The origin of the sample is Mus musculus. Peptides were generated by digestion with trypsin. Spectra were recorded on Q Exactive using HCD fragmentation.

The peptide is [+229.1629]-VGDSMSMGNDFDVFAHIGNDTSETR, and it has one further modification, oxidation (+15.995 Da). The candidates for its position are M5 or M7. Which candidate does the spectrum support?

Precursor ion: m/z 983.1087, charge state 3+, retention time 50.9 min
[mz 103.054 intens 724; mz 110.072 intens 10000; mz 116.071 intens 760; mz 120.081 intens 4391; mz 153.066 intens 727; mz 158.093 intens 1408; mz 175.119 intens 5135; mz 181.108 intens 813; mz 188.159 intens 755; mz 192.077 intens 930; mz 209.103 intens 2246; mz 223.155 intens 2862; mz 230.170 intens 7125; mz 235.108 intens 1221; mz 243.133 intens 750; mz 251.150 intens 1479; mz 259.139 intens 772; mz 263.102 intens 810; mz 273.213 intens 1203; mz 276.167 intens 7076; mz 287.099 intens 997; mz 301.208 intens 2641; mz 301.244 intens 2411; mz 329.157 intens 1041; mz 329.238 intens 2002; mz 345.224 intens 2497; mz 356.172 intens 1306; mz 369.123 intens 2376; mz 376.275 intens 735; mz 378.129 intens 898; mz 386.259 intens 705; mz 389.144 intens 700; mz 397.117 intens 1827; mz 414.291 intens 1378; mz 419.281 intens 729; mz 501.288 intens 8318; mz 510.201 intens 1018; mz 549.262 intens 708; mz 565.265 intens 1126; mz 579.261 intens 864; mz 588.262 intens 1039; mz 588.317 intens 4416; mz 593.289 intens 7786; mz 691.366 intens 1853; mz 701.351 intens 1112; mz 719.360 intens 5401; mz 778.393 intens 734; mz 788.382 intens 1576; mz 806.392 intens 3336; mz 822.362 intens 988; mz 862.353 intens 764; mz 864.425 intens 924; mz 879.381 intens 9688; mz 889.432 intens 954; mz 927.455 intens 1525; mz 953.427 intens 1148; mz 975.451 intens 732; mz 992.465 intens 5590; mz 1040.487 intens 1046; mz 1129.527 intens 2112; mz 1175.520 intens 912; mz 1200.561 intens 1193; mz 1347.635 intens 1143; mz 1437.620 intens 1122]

It sits on M7: [+229.1629]-VGDSMSM[+15.9949]GNDFDVFAHIGNDTSETR. M7 accounts for b5 at 719.360 and b6 at 806.392, which M5 cannot do.

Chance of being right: 0.99
Explained peaks: 110.072 immonium H, 120.081 immonium F, 158.093 y1-NH3, 175.119 y1, 181.108 internal-AH-CO, 209.103 internal-AH, 223.155 internal-HI-CO, 230.170 intact tag, 235.108 internal-DF-CO, 251.150 internal-HI, 259.139 y2-NH3, 263.102 internal-DF, 276.167 y2, 287.099 internal-GND, 301.244 a1, 329.238 b1, 356.172 internal-FAH, 378.129 internal-DFD, 386.259 b2, 501.288 b3, 565.265 y10²⁺, 588.317 b4, 593.289 y5, 691.366 a5, 701.351 b5-H2O, 719.360 b5, 778.393 a6, 788.382 b6-H2O, 806.392 b6, 822.362 y7, 862.353 y8-NH3, 879.381 y8, 889.432 b7-CH4SO, 953.427 b7, 992.465 y9, 1129.527 y10, 1175.520 b10-CH4SO, 1200.561 y11, 1347.635 y12, 1437.620 b12-CH4SO